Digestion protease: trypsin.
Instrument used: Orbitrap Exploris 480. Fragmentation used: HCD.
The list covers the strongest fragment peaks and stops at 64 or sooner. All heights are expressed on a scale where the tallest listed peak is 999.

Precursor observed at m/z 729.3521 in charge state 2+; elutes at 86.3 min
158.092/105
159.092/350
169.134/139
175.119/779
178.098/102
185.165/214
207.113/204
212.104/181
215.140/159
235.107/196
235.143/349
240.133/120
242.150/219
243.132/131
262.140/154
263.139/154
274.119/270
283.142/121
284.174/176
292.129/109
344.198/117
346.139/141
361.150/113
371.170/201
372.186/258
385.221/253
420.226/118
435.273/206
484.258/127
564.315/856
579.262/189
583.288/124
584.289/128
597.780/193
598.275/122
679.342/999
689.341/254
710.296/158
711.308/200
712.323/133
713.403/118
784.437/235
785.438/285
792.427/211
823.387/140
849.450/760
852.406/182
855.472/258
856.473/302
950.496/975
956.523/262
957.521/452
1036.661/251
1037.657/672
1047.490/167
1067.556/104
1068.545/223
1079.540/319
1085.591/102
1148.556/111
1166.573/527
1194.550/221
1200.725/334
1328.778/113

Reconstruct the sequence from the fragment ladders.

The precursor m/z of 729.3521 at charge 2+ translates to a neutral mass of 1456.690 Da.

We read the y series from the C-terminus, starting from water plus a proton (19.018):
y1 175.119: +156.101 = R
y3 435.273: +260.154 = possibly F + L/I
y4 564.315: +129.042 = E
y5 679.342: +115.027 = a mass that would fit D
y6 792.427: +113.085 = L/I
y7 849.450: +57.023 = G
y8 950.496: +101.046 = T
y9 1079.540: +129.044 = E
y10 1166.573: +87.033 = S
Between the last y ion and the whole peptide (MH+): 291.12 = possibly Q + Y

Partial sequence: [gap 291.12]SETGL[gap 115.027]E[gap 260.154]R. I and L are not distinguished.

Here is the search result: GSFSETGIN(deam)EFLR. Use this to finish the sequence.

GSF weighs 291.122, for the gap of 291.12.
N(deam) weighs 115.027, for the gap of 115.027.
FL weighs 260.152, for the gap of 260.154.
The whole peptide comes to 1456.683 Da, against 1456.690 measured.

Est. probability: 99%
Assigned peaks: {"y1-NH3": 158.092, "y1": 175.119, "b3-H2O": 274.119, "b3": 292.129, "b4-H2O": 361.150, "y3": 435.273, "y4": 564.315, "y5": 679.342, "y6": 792.427, "y7": 849.450, "y8": 950.496, "y9": 1079.540, "y10-H2O": 1148.556, "y10": 1166.573}